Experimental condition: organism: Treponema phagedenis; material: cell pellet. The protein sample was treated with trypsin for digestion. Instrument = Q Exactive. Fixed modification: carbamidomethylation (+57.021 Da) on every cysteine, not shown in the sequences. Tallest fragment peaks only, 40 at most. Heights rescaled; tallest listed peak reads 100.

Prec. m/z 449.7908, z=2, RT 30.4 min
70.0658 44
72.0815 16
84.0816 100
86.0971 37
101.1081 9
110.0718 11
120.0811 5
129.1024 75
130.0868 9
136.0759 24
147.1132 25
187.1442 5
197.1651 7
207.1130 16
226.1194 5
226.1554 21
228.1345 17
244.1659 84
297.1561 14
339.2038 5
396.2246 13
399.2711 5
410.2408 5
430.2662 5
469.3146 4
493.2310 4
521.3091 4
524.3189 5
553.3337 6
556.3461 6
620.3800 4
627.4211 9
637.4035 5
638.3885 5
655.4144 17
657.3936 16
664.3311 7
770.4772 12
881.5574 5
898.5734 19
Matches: {"KLNLSVPK": "99%"}
Modified residues: none
Elemental formula: C41H75N11O11
Precursor mass error: +2.6 ppm
Bonds covered: 6 of 7
Precursor neutral mass: 897.567 Da
Peak identities:
84.0816  imm. K-NH3
244.1659  y2
129.1024  y1-H2O
70.0658  imm. P
86.0971  imm. L/I
147.1132  y1
226.1554  b4-H2O++
898.5734  precursor
655.4144  b6
228.1345  int(LN)
657.3936  y6
72.0815  imm. V
770.4772  y7
130.0868  y1-NH3
101.1081  a1
627.4211  a6
556.3461  b5
638.3885  b6-NH3
637.4035  b6-H2O
339.2038  b3-NH3
430.2662  y4
469.3146  b4